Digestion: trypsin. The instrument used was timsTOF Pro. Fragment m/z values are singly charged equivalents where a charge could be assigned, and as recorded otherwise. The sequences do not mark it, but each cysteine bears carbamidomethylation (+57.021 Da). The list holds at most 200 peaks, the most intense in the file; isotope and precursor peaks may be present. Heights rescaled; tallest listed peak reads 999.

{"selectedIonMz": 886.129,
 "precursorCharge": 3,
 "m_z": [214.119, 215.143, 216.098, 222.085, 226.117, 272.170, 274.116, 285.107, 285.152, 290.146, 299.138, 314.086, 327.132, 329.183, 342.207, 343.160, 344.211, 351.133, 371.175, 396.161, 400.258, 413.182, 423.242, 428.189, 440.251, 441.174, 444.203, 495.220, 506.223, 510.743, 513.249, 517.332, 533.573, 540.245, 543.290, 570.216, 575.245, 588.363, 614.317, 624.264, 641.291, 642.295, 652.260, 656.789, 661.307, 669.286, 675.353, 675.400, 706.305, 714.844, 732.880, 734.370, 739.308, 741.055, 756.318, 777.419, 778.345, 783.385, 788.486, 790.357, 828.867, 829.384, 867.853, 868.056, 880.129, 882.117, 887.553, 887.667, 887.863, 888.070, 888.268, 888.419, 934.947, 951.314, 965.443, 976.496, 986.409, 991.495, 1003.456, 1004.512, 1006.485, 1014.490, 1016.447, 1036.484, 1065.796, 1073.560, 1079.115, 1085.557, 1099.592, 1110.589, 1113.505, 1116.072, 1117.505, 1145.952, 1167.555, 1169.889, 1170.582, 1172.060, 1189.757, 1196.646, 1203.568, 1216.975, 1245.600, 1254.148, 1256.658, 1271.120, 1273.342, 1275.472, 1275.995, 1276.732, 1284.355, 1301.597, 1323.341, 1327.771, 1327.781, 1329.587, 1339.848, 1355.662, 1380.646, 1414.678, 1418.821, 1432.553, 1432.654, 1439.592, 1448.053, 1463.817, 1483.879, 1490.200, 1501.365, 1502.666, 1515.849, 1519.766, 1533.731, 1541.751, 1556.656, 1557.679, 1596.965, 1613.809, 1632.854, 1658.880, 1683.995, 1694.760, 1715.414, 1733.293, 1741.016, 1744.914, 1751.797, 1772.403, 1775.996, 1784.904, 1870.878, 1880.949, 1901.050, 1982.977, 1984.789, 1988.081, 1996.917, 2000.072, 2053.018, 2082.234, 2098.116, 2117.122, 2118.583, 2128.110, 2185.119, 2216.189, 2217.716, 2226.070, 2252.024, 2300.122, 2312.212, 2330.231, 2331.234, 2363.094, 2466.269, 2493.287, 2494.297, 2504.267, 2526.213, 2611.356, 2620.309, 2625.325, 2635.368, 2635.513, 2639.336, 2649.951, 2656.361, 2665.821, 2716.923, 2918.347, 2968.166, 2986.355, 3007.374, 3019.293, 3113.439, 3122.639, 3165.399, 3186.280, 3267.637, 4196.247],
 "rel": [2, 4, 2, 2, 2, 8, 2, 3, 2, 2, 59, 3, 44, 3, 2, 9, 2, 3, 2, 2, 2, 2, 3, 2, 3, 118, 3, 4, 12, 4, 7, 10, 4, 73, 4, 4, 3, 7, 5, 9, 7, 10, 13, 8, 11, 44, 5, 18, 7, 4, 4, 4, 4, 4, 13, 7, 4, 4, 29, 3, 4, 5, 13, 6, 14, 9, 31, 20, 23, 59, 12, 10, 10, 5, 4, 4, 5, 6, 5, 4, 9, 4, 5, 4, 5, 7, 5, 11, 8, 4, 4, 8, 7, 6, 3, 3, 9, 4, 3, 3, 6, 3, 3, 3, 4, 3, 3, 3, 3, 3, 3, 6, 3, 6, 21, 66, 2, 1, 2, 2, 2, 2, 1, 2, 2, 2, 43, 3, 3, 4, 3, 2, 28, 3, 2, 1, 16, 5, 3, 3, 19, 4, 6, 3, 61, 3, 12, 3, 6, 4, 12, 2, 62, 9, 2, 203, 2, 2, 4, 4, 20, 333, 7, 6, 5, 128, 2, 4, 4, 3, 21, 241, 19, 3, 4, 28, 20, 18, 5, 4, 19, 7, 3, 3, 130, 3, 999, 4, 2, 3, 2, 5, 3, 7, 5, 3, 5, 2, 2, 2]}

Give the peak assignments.
y5 (517.332); y7 +SA (675.400); y8 +L (788.486); y13 (1327.781); y14 +R (1483.879); y15 +L (1596.965); y16 +S (1683.995); y17 +G (1741.016); y18 +C (1901.050); y19 +S (1988.081); y20 +E (2117.122); y21 +V (2216.189); y22 +N (2330.231); y22(3+) (777.419); y23 +Y (2493.287); b2 +YY (327.132); b3 +N (441.174); b4 +V (540.245); b5 +E (669.286); b6 +S (756.318); b11 (1329.587); b13(2+) +PE (778.345); b14(2+) +T (828.867); b16(2+) +IV (934.947); b21(2+) (1170.582); y21-H2O(2+) (1099.592); y22-H2O (2312.212); b5-NH3 (652.260); b11-NH3(2+) (656.789); b15-H2O (1751.797); a2 (299.138); a3 (413.182); a5 (641.291); a11 (1301.597); parent-H2O(3+) (880.129); parent (2656.361); NV internal (214.119); ALSG internal (329.183); NVE internal (343.160); YNVE internal (506.223); y22+i (2331.234); y23+i (2494.297)

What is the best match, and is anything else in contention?
YYNVESCGSLRPETIVLSALSGLK (prob. 0.99)